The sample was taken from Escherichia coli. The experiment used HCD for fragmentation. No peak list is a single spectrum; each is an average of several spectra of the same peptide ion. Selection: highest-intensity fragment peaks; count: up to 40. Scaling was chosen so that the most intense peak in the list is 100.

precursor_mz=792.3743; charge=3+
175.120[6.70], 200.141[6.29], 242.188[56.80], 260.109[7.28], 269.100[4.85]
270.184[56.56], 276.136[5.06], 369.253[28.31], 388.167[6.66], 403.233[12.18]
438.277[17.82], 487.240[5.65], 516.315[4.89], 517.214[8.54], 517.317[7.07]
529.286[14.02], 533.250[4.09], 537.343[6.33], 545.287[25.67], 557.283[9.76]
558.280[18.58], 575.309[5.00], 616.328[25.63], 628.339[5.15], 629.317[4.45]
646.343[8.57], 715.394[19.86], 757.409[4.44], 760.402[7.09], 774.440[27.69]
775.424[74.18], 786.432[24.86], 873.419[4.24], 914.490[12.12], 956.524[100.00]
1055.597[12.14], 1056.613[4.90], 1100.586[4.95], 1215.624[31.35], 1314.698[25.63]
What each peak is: 175.120 -> y1 +R, 545.287 -> y4 +PSW, 616.328 -> y5 +A, 715.394 -> y6 +V, 786.432 -> y7 +A, 914.490 -> y8 +Q, 1100.586 -> y9 +W, 388.167 -> b3 +[+57.0215]-LGC[+57.0215], 517.214 -> b4 +E, 200.141 -> a2
Best match: [+57.0215]-LGC[+57.0215]EVTEGKDEWQAVAPSWR (fairly high)
Formula: C103H155N29O34S
Calculated mass: 2374.1012 Da
Matched intensity: 20%
Protein: Phenylalanine--tRNA ligase beta subunit (pheT, P07395)
Protein's organism: Escherichia coli